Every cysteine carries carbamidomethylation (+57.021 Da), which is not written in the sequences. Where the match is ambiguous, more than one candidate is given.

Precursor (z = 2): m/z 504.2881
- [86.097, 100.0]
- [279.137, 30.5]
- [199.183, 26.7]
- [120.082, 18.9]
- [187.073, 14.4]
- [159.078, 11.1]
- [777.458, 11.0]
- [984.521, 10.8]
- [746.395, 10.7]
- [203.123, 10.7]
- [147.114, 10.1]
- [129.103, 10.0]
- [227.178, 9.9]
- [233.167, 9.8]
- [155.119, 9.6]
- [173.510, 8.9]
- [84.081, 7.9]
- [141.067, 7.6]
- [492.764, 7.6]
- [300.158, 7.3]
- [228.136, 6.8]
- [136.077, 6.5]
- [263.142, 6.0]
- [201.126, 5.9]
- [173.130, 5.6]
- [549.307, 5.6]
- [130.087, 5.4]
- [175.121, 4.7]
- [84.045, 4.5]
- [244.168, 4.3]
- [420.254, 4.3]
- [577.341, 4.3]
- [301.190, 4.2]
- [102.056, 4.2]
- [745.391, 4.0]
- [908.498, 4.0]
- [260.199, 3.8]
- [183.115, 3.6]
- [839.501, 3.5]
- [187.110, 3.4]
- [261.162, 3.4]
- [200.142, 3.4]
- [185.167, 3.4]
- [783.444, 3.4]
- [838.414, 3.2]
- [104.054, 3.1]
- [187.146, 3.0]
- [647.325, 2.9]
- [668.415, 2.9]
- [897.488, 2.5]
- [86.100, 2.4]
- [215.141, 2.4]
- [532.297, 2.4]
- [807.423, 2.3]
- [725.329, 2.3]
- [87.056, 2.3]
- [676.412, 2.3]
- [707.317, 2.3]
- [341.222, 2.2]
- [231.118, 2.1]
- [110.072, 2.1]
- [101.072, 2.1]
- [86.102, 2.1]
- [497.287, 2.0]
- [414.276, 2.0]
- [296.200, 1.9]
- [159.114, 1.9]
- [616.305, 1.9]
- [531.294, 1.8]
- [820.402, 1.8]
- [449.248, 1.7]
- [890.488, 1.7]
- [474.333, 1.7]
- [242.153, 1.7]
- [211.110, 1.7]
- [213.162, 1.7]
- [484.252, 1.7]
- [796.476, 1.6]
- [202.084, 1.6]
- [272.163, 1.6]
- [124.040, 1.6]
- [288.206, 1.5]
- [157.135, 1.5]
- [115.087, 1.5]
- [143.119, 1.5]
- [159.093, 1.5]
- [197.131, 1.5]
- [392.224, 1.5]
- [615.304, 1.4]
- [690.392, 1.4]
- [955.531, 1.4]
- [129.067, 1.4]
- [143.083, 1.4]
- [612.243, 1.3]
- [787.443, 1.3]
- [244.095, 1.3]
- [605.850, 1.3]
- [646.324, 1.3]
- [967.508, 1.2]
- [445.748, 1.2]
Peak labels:
- y1 +K, 147.11
- y2 +P, 244.17
- y3 +G, 301.19
- y4 +L, 414.28
- y5 +Y, 577.34
- y6 +V, 676.41
- y7 +T, 777.46
- y8 +M, 908.50
- b2 +VM, 231.12
- y1-H2O, 129.10
- y1-NH3, 130.09
- y8-H2O, 890.49
- y8-H2O^2, 445.75
- b7-H2O, 746.40
- a2, 203.12
- immonium K-NH3, 84.08
- immonium L/I, 86.10
- immonium M, 104.05
- immonium Y, 136.08
Candidate peptides:
- VMTVYLGPK - 99%
Modified residues: none
Theoretical neutral mass: 1006.5521 Da
Share of listed intensity explained: 37%
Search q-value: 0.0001
Protein match: Lanosterol 14-alpha demethylase CYP51 (ERG11, P10614)
Protein positions: 99-107
Taxon: Saccharomyces cerevisiae
Neutral mass: 1006.562 Da
Residues the ladder does not order: none

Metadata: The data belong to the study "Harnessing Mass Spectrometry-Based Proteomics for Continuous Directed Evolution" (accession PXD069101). This sample is of Saccharomyces cerevisiae origin. Experimental condition: method: nano C18 LC, Orbitrap Fusion DDA, label-free. Peptides were generated by digestion with trypsin. Frag. method: HCD.